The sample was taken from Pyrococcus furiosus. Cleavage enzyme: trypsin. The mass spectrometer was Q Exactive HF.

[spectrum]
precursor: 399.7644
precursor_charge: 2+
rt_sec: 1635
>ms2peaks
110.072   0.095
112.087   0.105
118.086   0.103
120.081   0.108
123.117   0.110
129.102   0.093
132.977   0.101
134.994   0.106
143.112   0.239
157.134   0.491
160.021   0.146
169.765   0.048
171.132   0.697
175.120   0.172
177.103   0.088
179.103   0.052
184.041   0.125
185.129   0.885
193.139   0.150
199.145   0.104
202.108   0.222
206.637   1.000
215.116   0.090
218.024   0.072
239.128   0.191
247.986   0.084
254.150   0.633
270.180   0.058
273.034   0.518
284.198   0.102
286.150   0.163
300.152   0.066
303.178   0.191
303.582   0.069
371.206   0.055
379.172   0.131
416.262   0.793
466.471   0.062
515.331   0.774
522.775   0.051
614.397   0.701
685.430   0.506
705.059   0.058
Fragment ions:
| m/z | ion |
|---|---|
| 175.120 | y1 +R |
| 303.178 | y3 +AG |
| 416.262 | y4 +I |
| 515.331 | y5 +V |
| 614.397 | y6 +V |
| 685.430 | y7 +A |
| 185.129 | b2 +IA |
| 284.198 | b3 +V |
| 215.116 | y2-17 |
| 286.150 | y3-17 |
| 157.134 | a2 |
| 199.145 | VV internal |
| 270.180 | AVV internal |
| 112.087 | Imm-R-17 |
Likeliest peptide: IAVVIAGR
Match confidence: 99%
Other candidates: none
PTMs: none | Theoretical neutral mass: 797.5123 Da | Precursor mass error: +2.4 ppm | Explained intensity: 48% | Cleavages seen: 6 of 7 | Species: Pyrococcus furiosus | Measured neutral mass: 797.514 Da | Residues the ladder does not order: A6-G7